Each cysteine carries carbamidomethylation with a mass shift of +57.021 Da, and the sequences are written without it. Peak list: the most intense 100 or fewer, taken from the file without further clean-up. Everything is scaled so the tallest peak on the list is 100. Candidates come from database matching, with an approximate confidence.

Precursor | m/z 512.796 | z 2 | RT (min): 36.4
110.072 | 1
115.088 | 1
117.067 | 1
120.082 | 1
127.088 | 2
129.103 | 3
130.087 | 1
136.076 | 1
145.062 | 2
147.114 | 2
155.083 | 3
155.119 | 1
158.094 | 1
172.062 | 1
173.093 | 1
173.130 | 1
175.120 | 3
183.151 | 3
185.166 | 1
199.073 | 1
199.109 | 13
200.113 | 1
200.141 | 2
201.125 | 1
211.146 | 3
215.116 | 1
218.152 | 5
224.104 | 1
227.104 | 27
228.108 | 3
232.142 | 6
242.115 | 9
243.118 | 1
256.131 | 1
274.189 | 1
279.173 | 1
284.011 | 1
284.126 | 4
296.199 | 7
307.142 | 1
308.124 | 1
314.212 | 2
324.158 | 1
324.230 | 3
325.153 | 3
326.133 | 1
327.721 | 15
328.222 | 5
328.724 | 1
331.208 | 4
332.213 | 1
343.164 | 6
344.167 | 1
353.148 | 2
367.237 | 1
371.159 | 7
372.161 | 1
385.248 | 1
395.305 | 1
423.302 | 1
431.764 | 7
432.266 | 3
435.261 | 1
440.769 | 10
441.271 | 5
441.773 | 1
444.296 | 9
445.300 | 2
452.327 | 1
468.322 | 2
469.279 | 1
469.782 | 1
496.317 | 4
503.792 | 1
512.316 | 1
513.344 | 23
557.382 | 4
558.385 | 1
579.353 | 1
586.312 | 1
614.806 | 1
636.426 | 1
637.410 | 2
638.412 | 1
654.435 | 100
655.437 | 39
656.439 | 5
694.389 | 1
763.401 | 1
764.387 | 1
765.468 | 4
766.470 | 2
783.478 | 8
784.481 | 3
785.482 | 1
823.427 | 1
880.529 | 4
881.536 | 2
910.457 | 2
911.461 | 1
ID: SGPEPILVGR - near certain
Modified residues: none
Theoretical neutral mass: 1023.5713 Da
Intensity explained: 81%
Organism: Homo sapiens
Observed mass: 1023.577 Da
Marked peaks: y6 at 654.435, y6 iso1 at 655.437, internal-PE at 227.104, y6++ at 327.721, internal-PE-CO at 199.109, y8++ at 440.769, y4 at 444.296, b3 at 242.115, y7 at 783.478, b4 at 371.159, y8-H2O++ at 431.764, a4 at 343.164, y2 at 232.142, y6++ iso1 at 328.222, y6 iso2 at 656.439, y8++ iso1 at 441.271, y3 at 331.208, y5 at 557.382, internal-GPE at 284.126, y7-H2O at 765.468, y8 at 880.529, y8-H2O++ iso1 at 432.266, y7 iso1 at 784.481, internal-PE iso1 at 228.108, internal-GP at 155.083, internal-PI-CO at 183.151, internal-PI at 211.146, y1 at 175.120, internal-PIL at 324.230, y4 iso1 at 445.300, b4-H2O at 353.148, b2 at 145.062, y8 iso1 at 881.536, internal-GP-CO at 127.088, y7-H2O iso1 at 766.470, y6-NH3 at 637.410, b4 iso1 at 372.161, y5 iso1 at 558.385, b3-H2O at 224.104, internal-PE-CO iso1 at 200.113, y9++ at 469.279, y8++ iso2 at 441.773, internal-PEP at 324.158, a4 iso1 at 344.167, a2 at 117.067, internal-PILV at 423.302, b7 at 694.389, b3 iso1 at 243.118, y7 iso2 at 785.482, y3 iso1 at 332.213, y6-NH3 iso1 at 638.412, y1-NH3 at 158.094, parent-H2O++ at 503.792, y9++ iso1 at 469.782, y6++ iso2 at 328.724, y2-NH3 at 215.116

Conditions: The analysed material came from Homo sapiens. Fragmented by HCD.